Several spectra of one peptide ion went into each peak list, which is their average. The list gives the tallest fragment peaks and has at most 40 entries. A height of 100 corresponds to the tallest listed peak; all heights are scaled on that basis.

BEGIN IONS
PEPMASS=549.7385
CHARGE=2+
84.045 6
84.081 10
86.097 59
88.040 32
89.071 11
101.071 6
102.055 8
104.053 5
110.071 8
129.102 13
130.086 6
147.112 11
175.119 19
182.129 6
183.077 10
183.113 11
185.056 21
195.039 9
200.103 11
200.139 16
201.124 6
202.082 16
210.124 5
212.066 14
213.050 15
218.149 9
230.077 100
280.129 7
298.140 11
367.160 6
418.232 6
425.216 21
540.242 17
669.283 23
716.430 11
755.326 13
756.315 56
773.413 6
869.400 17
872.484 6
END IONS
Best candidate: DNLSEN(deam)SYR
Estimated probability: 99%
Lower-ranked matches: -
Formula: C44H67N13O20; Bonds covered: 6 of 8; From protein: N-acetylneuraminic acid outer membrane channel protein NanC (nanC, P69856); Residues: 223-231; Species: Escherichia coli; Residues whose order the peaks leave open: D1-N2, S7-Y8
Fragment annotation: 84.045 -> imm. E-H2O, 86.097 -> imm. L/I, 88.040 -> a1, 102.055 -> imm. E, 175.119 -> y1, 183.113 -> int. LS-H2O, 201.124 -> int. LS, 202.082 -> a2, 212.066 -> b2-H2O, 213.050 -> b2-NH3, 230.077 -> b2, 425.216 -> y3, 540.242 -> y4, 669.283 -> y5, 756.315 -> y6, 869.400 -> y7

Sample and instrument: Taxonomy: Escherichia coli. Spectra were acquired by HCD fragmentation.